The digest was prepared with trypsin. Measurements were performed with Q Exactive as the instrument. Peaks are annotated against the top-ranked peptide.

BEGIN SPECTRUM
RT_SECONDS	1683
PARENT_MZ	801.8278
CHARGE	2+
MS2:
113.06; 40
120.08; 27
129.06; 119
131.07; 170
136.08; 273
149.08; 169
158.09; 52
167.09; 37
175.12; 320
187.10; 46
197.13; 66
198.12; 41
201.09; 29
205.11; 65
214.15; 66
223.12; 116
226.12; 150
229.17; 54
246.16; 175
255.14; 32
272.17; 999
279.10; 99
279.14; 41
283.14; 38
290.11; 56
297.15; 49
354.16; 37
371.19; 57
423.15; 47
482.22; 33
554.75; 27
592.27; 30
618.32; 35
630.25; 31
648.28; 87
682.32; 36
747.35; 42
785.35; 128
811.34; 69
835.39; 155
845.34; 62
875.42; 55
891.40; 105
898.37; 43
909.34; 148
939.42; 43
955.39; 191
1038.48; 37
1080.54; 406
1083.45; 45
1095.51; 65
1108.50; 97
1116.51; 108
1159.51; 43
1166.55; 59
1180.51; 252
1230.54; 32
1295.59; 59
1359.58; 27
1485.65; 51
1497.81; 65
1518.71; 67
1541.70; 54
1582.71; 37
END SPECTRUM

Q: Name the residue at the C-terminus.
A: R, arginine.

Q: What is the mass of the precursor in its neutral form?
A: 1601.641 Da, from (m/z − 1.00728) × 2.

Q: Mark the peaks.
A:
272.17 → y2
175.12 → y1
136.08 → Imm-Y
1180.51 → y11
1116.51 → y11-CH4SO
891.40 → y9-CH4SO
811.34 → y7
290.11 → b3-H2O
423.15 → b4
1083.45 → y10
898.37 → y8
283.14 → internal PQG
255.14 → y2-NH3
630.25 → b6-H2O

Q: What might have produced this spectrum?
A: GSYDPQGSYGGM[Oxidation]DPR [99%]